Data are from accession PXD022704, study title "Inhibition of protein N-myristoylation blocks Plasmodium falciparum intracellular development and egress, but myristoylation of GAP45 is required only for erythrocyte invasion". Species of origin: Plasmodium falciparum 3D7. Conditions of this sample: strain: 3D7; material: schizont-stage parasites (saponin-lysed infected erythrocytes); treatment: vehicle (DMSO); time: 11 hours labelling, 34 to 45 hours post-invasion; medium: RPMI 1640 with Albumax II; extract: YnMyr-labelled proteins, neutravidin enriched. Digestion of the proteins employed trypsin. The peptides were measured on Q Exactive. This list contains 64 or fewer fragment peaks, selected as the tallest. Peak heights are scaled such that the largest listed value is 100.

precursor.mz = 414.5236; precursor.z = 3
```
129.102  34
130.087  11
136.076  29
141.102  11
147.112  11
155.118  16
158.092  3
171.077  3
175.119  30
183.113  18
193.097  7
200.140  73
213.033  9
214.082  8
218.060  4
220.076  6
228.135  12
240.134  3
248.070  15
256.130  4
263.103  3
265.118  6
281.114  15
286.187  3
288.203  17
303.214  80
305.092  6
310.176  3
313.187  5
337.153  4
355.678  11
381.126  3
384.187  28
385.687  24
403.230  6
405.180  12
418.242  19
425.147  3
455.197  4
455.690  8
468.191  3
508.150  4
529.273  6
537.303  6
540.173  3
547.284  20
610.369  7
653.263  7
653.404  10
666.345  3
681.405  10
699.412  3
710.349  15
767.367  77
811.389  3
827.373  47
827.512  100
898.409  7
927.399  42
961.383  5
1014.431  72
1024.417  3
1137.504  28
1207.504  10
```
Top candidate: NISC(cam)GYEDKR
ID confidence: very high
Error: -1.3 ppm
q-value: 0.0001
Protein: Spermidine synthase (PF3D7_1129000, Q8II73)
Residues: 162-171
Precursor neutral mass: 1240.549 Da
Labelled peaks: 136.076 imm. Y, 158.092 y1-NH3, 175.119 y1, 200.140 a2, 218.060 C(cam)G internal, 220.076 SC(cam)-CO internal, 228.135 b2, 248.070 SC(cam) internal, 286.187 y2-NH3, 303.214 y2, 305.092 SC(cam)G internal, 355.678 y5²⁺, 381.126 C(cam)GY internal, 384.187 y6²⁺, 418.242 y3, 455.197 y7-H2O²⁺, 455.690 y7-NH3²⁺, 529.273 y4-H2O, 547.284 y4, 710.349 y5, 767.367 y6, 927.399 y7, 1014.431 y8